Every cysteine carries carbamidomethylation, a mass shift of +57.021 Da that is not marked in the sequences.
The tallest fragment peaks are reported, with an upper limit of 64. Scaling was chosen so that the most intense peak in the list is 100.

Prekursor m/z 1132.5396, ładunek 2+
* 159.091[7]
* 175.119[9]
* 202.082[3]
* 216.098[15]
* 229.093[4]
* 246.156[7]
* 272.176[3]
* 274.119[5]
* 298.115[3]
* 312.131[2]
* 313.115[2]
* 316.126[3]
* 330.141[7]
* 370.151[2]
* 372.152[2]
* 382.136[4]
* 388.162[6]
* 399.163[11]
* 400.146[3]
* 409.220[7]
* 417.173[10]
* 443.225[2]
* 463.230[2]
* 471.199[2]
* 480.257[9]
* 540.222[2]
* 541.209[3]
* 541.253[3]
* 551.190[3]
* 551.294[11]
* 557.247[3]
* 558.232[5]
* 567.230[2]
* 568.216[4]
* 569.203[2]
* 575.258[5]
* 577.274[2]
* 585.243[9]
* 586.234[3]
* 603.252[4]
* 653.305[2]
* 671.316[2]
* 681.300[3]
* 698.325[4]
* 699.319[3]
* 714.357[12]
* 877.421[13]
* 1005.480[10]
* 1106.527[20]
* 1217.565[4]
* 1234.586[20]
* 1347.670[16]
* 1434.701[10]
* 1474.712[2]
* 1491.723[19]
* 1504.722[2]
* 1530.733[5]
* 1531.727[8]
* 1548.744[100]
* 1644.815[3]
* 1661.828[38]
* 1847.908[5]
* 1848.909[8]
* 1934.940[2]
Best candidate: TNNSWIGGSLQTQYYAAYAR
Confidence: confident, 99%
Calculated monoisotopic mass: 2263.0658 Da; Intensity explained: 88%; Protein: Candidate beta-glycosidase glycoside hydrolase family 5 (Fjoh_1905, A5FIN0); Location: 184-203
Ion assignments:
- 175.119: y1
- 246.156: y2
- 409.220: y3
- 480.257: y4
- 551.294: y5
- 714.357: y6
- 877.421: y7
- 1005.480: y8
- 1106.527: y9
- 1234.586: y10
- 1347.670: y11
- 1434.701: y12
- 1491.723: y13
- 1548.744: y14
- 1661.828: y15
- 1847.908: y16
- 1934.940: y17
- 216.098: b2
- 330.141: b3
- 417.173: b4
- 603.252: b5
- 463.230: y4-NH3
- 1217.565: y10-NH3
- 1530.733: y14-H2O
- 1531.727: y14-NH3
- 1644.815: y15-NH3
- 312.131: b3-H2O
- 313.115: b3-NH3
- 399.163: b4-H2O
- 400.146: b4-NH3
- 585.243: b5-H2O
- 698.325: b6-H2O
- 575.258: a5
- 202.082: int(NS)
- 229.093: int(NN)
- 274.119: int(SW)
- 298.115: int(NNS-H2O)
- 316.126: int(NNS)
- 370.151: int(NSW-H2O)
- 388.162: int(NSW)
- 159.091: imm W
- 1848.909: y16 M+1

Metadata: The sample was sourced from Flavobacterium johnsoniae UW101. Conditions of this sample: strain: UW101; extract: SDS-PAGE gel bands, trypsin digest. The protein sample was treated with trypsin for digestion. The spectra were recorded on Orbitrap Fusion Lumos.